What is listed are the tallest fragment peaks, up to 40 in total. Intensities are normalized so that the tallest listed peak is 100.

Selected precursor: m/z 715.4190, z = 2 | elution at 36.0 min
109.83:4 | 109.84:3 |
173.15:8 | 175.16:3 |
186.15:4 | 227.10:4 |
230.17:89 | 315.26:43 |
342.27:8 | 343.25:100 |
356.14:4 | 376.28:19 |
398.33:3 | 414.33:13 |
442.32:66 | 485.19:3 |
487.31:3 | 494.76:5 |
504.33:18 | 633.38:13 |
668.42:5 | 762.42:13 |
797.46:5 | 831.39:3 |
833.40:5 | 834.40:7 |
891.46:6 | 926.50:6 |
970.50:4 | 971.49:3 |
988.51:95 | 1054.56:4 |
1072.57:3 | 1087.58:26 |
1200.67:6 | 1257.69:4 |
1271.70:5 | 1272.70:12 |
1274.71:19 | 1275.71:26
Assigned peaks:
y1 +K[TMT6plex]: 376.28
y2 +Q: 504.33
y3 +E: 633.38
y4 +E: 762.42
y5 +E: 891.46
y6 +P: 988.51
y6++: 494.76
y7 +V: 1087.58
b1 +[TMT6plex]-I: 343.25
b2 +V: 442.32
b4 +PE: 668.42
b5 +E: 797.46
b6 +E: 926.50
b7 +Q: 1054.56
y2-NH3: 487.31
y6-H2O: 970.50
y6-NH3: 971.49
a1: 315.26
a2: 414.33
int(PE): 227.10
int(PEE): 356.14
int(PEEE): 485.19
cleaved tag: 230.17
Best match: [TMT6plex]-IVPEEEQK[TMT6plex] - 99%
Mods: a TMT 6/10/11-plex tag on the N-terminus and a TMT 6/10/11-plex tag on K8
Formula: C58[13C]8H110N12[15N]2O20
Monoisotopic mass: 1428.8230 Da
Cleavages seen: 7 of 7
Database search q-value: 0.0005
Protein: Interferon regulatory factor 8 (Irf8, A0A8I5Y754)
Precursor neutral mass: 1428.823 Da

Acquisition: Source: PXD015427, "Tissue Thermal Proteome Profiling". The sample originates from Rattus norvegicus. The proteins were cleaved with trypsin. Instrument used: Q Exactive. Fragmentation used: HCD.